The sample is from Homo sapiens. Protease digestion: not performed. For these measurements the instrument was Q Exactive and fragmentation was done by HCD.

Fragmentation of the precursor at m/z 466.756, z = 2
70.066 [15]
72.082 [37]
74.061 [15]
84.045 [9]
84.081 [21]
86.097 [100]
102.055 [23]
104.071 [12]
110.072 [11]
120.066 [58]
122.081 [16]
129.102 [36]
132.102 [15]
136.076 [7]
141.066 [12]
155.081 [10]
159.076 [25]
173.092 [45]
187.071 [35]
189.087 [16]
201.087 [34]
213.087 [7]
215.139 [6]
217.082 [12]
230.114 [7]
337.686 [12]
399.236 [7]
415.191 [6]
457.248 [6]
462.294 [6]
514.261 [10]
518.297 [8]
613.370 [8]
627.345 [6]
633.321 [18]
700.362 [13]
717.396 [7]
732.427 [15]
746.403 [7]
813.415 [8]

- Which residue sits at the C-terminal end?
  Threonine, symbol T.

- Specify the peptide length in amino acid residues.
  Peptide length = 9 residues.

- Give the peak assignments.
  72.08  imm V
74.06  imm T
84.05  imm E-H2O
84.08  imm K-NH3
86.10  imm L/I
102.06  y_1-H2O
120.07  y_1
173.09  a_2
201.09  b_2
215.14  y_2-H2O
399.24  internal-NGVK
462.29  y_4
700.36  b_7
732.43  y_7

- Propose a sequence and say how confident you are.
  AENGVKTIT
Chance of being right: 0.99
Probable co-eluting peptide: GEIDGNKVT [z=2] - b_2 187.07, y_5 518.30, y_6 633.32, y_7 746.40, b_8 813.42